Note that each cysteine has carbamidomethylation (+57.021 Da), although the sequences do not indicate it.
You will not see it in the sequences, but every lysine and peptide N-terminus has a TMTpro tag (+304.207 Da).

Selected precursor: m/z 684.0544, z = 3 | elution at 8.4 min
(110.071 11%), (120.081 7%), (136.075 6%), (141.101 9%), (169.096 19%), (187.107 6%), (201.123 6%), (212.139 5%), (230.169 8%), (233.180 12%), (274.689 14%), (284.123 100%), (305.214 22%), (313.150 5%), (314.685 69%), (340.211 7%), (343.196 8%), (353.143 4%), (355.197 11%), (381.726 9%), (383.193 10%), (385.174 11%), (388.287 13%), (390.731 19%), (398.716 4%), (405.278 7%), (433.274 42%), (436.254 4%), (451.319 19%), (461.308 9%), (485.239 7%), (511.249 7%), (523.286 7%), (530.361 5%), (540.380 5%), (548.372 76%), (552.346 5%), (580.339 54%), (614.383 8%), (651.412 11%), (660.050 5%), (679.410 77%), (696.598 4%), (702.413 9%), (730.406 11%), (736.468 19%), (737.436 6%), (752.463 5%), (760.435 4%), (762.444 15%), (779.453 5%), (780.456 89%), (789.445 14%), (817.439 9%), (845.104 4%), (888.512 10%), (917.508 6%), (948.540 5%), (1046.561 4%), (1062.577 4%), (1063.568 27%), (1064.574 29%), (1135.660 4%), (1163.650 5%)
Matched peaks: 451.319: y1 +K, 548.372: y2 +P, 274.689: y2 2+, 702.413: y4 +GN[Ammonia-loss], 789.445: y5 +S, 888.512: y6 +V, 433.274: b1 +Q, 580.339: b2 +F, 679.410: b3 +V, 780.456: b4 +T, 948.540: b6 +PA, 1063.568: b7 +D, 530.361: y2-H2O, 314.685: y3-NH3 2+, 343.196: y4-NH3 2+, 436.254: y6-NH3 2+, 762.444: b4-H2O, 1046.561: b7-NH3, 405.278: a1, 552.346: a2, 651.412: a3, 752.463: a4, 141.101: internal-PA-CO, 169.096: internal-PA, 187.107: internal-VS, 201.123: internal-VT, 284.123: internal-PAD, 383.193: internal-PADV, 385.174: internal-TPAD, 120.081: imm F, 305.214: intact tag, 1064.574: b7 isotope
Proposed sequence: QFVTPADVVSGN[Ammonia-loss]PK
Confidence: 0.70
Could also be: none close
Precursor neutral mass: 2049.141 Da

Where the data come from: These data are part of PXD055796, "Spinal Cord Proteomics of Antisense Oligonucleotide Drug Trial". The sample under study is from Homo sapiens. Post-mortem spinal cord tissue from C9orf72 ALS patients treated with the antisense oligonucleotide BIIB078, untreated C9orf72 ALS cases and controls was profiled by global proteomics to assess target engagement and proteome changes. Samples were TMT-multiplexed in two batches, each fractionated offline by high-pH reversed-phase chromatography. Sample details: run type: fraction series; material: spinal cord tissue; extract: high-pH reversed-phase peptide fraction; fraction: 06. Digestion was done with trypsin. Instrument and fragmentation method: Orbitrap Astral, HCD.